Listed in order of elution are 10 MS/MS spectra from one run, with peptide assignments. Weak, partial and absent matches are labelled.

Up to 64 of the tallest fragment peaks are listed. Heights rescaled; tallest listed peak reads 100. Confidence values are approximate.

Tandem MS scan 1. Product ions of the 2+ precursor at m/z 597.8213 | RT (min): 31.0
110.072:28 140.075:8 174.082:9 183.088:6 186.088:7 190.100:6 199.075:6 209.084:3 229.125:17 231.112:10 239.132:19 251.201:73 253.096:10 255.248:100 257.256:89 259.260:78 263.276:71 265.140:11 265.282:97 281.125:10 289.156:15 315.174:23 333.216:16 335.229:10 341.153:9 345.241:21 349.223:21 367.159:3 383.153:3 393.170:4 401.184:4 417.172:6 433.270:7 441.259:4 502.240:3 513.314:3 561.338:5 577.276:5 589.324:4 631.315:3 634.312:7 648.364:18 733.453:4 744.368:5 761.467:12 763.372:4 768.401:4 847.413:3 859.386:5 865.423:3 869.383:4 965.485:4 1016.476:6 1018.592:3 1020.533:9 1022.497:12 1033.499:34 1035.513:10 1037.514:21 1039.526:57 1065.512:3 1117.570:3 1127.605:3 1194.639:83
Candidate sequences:
  (+304.21)-QQSIGSDR, probability 90%
PTMs: a TMTpro tag on the N-terminus
Molecular formula: C42[13C]7H84N14[15N]2O18
Monoisotopic mass: 1193.6325 Da
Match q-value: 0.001
Fragment annotation: 265.14: y_5-H2O++, 417.17: y_4-NH3, 433.27: b_1, 561.34: b_2, 634.31: y_6, 648.36: b_3, 744.37: y_7-H2O, 1020.53: b_7, 1194.64: precursor

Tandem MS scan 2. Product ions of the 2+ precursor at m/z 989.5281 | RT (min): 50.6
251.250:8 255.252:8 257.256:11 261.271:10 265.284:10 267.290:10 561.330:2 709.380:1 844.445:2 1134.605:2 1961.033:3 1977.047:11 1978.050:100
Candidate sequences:
  (+304.21)-QQPGEPGGQTDQK(+304.21), probability 60%
Fragment annotation: 561.33: b_2, 844.45: b_5, 1134.61: y_8, 1978.05: precursor

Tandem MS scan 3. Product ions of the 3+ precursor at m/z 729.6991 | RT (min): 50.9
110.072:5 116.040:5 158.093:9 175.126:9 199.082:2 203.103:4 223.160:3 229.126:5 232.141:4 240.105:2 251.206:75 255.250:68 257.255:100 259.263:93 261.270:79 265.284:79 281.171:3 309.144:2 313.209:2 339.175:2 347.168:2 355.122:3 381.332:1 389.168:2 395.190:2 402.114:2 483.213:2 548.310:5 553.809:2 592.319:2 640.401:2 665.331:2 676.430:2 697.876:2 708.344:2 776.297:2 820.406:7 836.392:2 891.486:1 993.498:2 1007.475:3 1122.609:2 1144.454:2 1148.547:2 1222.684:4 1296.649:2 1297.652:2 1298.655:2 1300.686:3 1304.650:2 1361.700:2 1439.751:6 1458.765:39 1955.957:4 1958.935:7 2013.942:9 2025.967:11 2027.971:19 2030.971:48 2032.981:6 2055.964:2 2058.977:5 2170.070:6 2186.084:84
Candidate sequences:
  (+304.21)-GADC(+57.02)QEVSQEK(+304.21)DGR, probability 90%
PTMs: a TMTpro tag on the N-terminus, carbamidomethylation on C4 and a TMTpro tag on K11
Molecular formula: C76[13C]14H149N23[15N]4O33S
Monoisotopic mass: 2186.0883 Da
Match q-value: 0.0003
Fragment annotation: 158.09: y_1-NH3, 232.14: y_2, 347.17: y_3, 548.31: b_3, 708.34: b_4, 820.41: y_11++, 836.39: b_5, 891.49: y_5-NH3, 1222.68: y_8, 1955.96: b_12

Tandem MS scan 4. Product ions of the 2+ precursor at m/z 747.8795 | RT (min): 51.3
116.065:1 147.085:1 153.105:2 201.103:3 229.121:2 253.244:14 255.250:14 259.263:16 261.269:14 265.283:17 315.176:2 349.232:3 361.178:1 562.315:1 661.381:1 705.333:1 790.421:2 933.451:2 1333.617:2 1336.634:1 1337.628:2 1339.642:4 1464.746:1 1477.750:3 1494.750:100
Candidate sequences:
  (+304.21)-GAEVESSQPMR, probability 90%
PTMs: a TMTpro tag on the N-terminus
Molecular formula: C55[13C]7H104N16[15N]2O22S
Monoisotopic mass: 1493.7469 Da
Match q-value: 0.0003
Fragment annotation: 562.32: b_3, 661.38: b_4, 705.33: y_6, 790.42: b_5, 933.45: y_8, 1494.75: precursor

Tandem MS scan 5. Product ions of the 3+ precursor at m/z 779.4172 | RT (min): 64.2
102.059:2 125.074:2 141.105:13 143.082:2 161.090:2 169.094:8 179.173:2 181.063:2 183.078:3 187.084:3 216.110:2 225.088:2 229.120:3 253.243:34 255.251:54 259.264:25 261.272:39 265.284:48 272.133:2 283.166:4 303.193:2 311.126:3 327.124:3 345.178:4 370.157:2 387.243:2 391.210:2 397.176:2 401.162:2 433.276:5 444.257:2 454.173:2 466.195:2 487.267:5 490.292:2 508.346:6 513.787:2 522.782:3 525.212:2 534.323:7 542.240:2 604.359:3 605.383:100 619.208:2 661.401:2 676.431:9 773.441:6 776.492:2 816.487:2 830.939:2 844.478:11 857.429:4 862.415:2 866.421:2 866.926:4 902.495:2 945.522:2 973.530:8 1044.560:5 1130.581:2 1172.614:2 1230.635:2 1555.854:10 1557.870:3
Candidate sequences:
  (+304.21)-QTAPAAEAEGSTNQAPGK(+304.21), probability 99%
PTMs: a TMTpro tag on the N-terminus and a TMTpro tag on K18
Molecular formula: C86[13C]14H164N24[15N]4O35
Monoisotopic mass: 2335.2265 Da
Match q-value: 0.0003
Fragment annotation: 433.28: b_1, 508.35: y_2, 534.32: b_2, 605.38: y_3, 676.43: y_4, 773.44: b_5, 816.49: a_6, 844.48: b_6, 857.43: y_15-H2O++, 973.53: b_7, 1044.56: b_8, 1230.64: b_10

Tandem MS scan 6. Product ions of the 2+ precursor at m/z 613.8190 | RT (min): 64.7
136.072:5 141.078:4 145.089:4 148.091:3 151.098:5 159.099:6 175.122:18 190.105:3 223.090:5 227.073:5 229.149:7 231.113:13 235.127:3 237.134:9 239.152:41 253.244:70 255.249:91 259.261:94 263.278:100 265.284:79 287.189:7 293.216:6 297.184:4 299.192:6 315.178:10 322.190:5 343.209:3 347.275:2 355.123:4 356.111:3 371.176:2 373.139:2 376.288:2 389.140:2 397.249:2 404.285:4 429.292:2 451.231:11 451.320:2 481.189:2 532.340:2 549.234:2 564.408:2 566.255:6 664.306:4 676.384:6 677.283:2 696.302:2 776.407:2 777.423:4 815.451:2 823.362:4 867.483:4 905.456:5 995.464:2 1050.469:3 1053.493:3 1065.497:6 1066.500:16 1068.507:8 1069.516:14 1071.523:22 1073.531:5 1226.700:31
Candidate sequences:
  (+304.21)-VQEDEFR, probability 90%
PTMs: a TMTpro tag on the N-terminus
Molecular formula: C47[13C]7H84N12[15N]2O18
Monoisotopic mass: 1225.6264 Da
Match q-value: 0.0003
Fragment annotation: 175.12: y_1, 322.19: y_2, 376.29: a_1, 404.29: b_1, 451.23: y_3, 532.34: b_2, 549.23: y_4-NH3, 566.26: y_4, 677.28: y_5-H2O, 776.41: b_4, 823.36: y_6, 905.46: b_5

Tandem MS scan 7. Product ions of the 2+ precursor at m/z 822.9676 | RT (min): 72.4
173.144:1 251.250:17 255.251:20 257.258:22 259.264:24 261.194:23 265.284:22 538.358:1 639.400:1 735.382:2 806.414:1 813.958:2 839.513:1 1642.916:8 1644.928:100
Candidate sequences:
  (+304.21)-TAEEASITSK(+304.21), probability 90%
PTMs: a TMTpro tag on the N-terminus and a TMTpro tag on K10
Molecular formula: C58[13C]14H123N13[15N]4O25
Monoisotopic mass: 1643.9227 Da
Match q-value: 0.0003
Fragment annotation: 538.36: y_2, 639.40: y_3, 735.38: b_4, 806.41: b_5, 813.96: precursor-H2O++, 839.51: y_5, 1644.93: precursor

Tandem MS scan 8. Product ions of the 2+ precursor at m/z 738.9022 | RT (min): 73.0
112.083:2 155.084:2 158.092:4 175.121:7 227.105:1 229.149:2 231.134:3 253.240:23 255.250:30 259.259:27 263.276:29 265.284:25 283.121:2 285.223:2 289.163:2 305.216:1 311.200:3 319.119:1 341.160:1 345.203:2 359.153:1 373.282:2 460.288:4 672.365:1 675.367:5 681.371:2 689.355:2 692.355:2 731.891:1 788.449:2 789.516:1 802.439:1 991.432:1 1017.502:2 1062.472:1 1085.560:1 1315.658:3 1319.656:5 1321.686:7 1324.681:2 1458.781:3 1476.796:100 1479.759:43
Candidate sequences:
  (+304.21)-SGPELGGDATIR, probability 90%
PTMs: a TMTpro tag on the N-terminus
Molecular formula: C56[13C]7H106N16[15N]2O22
Monoisotopic mass: 1475.7905 Da
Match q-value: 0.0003
Fragment annotation: 158.09: y_1-NH3, 175.12: y_1, 305.22: whole tag, 460.29: y_4, 675.37: b_4, 689.36: y_7, 788.45: b_5, 802.44: y_8, 1017.50: b_8, 1085.56: y_11, 1476.80: precursor

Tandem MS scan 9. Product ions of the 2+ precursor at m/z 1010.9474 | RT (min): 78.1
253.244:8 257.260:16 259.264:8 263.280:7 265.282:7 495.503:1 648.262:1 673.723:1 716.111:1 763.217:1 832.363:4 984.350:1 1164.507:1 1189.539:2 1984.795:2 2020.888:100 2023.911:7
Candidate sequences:
  (+304.21)-FNYESEDPSC(+57.02)PSER, probability 60%
Fragment annotation: 832.36: y_7, 1189.54: b_7, 2020.89: precursor

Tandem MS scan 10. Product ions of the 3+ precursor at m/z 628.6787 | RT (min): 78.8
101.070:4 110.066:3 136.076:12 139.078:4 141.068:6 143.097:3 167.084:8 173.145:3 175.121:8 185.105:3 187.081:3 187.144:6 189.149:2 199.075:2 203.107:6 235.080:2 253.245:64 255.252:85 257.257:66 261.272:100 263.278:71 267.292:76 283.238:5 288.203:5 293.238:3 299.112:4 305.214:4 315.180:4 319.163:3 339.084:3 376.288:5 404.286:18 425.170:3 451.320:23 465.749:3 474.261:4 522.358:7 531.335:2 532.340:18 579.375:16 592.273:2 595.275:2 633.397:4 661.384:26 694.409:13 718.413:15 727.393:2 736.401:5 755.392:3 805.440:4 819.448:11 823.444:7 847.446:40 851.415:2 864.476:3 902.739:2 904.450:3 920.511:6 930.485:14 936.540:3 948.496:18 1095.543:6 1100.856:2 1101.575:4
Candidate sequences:
  (+304.21)-VQEGETIEDGAK(+304.21), probability 99%
PTMs: a TMTpro tag on the N-terminus and a TMTpro tag on K12
Molecular formula: C68[13C]14H136N16[15N]4O29
Monoisotopic mass: 1883.0133 Da
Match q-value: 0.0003
Fragment annotation: 101.07: Q immonium, 305.21: whole tag, 376.29: a_1, 404.29: b_1, 451.32: y_1, 522.36: y_2, 532.34: b_2, 579.38: y_3, 633.40: a_3, 661.38: b_3, 694.41: y_4, 718.41: b_4, 805.44: y_5-H2O, 819.45: a_5, 823.44: y_5, 847.45: b_5, 930.49: b_6-H2O, 936.54: y_6, 948.50: b_6

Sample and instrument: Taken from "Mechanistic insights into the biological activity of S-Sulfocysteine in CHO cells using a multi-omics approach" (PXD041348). Taxon: Cricetulus griseus. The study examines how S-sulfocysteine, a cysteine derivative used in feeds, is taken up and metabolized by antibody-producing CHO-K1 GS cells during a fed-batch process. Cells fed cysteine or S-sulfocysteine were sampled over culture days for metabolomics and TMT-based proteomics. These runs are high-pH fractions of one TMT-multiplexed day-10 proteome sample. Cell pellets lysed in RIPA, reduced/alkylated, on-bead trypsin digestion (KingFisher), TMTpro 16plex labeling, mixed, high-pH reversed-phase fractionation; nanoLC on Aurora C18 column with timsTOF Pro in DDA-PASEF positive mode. Sample details: run type: fraction series; strain: CHO-K1 GS; material: cells; extract: tryptic peptides, high pH reversed-phase fraction; fraction: fraction 1. The enzyme used for digestion was trypsin. Acquisition instrument: timsTOF Pro.